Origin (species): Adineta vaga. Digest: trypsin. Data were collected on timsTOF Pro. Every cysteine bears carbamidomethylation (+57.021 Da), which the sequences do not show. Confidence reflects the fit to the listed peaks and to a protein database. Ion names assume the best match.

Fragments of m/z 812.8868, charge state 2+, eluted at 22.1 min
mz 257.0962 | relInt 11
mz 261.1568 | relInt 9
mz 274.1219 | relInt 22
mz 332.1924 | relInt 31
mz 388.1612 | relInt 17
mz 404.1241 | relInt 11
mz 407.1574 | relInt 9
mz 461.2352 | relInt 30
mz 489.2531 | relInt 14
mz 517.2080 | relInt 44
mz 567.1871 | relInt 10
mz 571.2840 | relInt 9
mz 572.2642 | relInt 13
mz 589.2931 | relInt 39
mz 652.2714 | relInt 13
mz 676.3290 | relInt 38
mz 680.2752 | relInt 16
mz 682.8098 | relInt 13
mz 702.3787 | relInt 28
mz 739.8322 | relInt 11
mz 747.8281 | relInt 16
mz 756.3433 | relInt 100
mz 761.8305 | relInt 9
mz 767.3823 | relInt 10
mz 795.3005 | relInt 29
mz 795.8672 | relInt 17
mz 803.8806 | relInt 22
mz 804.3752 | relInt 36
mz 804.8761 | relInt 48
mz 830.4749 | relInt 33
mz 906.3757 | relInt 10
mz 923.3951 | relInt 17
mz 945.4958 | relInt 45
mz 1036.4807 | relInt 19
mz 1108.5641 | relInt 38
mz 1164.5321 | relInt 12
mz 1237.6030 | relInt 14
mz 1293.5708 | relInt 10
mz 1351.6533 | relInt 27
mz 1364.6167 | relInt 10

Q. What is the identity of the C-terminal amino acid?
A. Lysine (K)

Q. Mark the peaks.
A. 261.16 y2, 274.12 b2, 332.19 y3, 388.16 b3, 404.12 int. CNE, 407.16 int. NEY, 461.24 y4, 517.21 b4, 567.19 int. CNEY, 571.28 y5-18, 572.26 y5-17, 589.29 y5, 652.27 a5, 676.33 y11^2+, 680.28 b5, 682.81 b11^2+, 702.38 y6, 739.83 b12^2+, 747.83 y12-17^2+, 756.34 y12^2+, 795.30 b6, 803.88 precursor-18^2+, 804.38 precursor-17^2+, 804.88 precursor-17^2+ isotope, 830.47 y7, 906.38 b7-17, 923.40 b7, 945.50 y8, 1036.48 b8, 1108.56 y9, 1164.53 b9, 1237.60 y10, 1293.57 b10, 1351.65 y11, 1364.62 b11

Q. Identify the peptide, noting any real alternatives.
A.
#1 ICNEYDKIQEANK [confident]

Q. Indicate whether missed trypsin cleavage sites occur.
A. Cleavage did not occur after K7; the total is 1.

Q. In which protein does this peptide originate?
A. Acyl carrier protein (EDS130_LOCUS30288, A0A815D9I9, Adineta ricciae), residues 91 to 103; the same sequence is also encoded elsewhere (other genes: 6).